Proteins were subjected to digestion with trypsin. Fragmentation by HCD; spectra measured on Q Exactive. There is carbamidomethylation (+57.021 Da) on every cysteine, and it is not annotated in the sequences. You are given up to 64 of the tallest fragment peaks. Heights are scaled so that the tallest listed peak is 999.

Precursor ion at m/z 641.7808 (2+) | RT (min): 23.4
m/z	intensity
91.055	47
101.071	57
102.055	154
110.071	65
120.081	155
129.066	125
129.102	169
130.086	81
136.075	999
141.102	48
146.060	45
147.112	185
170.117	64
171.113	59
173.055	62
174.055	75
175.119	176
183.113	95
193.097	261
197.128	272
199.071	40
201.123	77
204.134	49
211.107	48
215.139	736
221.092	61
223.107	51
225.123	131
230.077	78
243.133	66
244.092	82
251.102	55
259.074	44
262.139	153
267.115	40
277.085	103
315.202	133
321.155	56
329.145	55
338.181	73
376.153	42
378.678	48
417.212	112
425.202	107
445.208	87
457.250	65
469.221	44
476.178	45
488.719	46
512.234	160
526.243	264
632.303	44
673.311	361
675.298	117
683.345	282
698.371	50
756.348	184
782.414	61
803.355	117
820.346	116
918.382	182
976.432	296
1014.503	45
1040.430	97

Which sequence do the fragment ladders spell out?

The neutral mass calculated from the precursor m/z 641.7808 and charge 2+ is 1281.547 Da.

For the y series, read from the C-terminus and start from water plus a proton (19.018):
y1 175.119: +156.101 = R
y2 338.181: +163.062 = Y
y3 469.221: +131.040 = M
y4 526.243: +57.022 = G
y5 673.311: +147.068 = F
y6 820.346: +147.035 = M(+15.99)
y8 1040.430: +220.084 = a gap consistent with G + Y
Taking the last y ion from MH+ leaves 242.12 = a gap consistent with E + L/I, or K + N

Result: [gap 242.12][gap 220.084]M[Oxidation]FGMYR, incomplete where a mass is shown.

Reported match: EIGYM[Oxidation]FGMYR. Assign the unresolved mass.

242.12 = EI (calculated 242.127)
220.084 = GY (calculated 220.085)
Its calculated mass is 1281.552 Da, and the precursor gives 1281.547.

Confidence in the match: 99%
Fragment assignments: [(175.119, "y1 +R"), (338.181, "y2 +Y"), (469.221, "y3 +M"), (526.243, "y4 +G"), (673.311, "y5 +F"), (820.346, "y6 +M[Oxidation]"), (1040.430, "y8 +GY"), (243.133, "b2 +EI"), (321.155, "y2-NH3"), (756.348, "y6-CH4SO"), (976.432, "y8-CH4SO"), (225.123, "b2-H2O"), (445.208, "b4-H2O"), (102.055, "a1"), (215.139, "a2"), (171.113, "internal IG"), (193.097, "internal GY-CO"), (221.092, "internal GY"), (120.081, "immonium F"), (136.075, "immonium Y")]
Probably co-isolated: IWDNVM[Oxidation]EVDGAYSYDK (3+), giving y1 147.112, y2 262.139, y3 425.202, y4 512.234, y5 675.298, y7 803.355, y8 918.382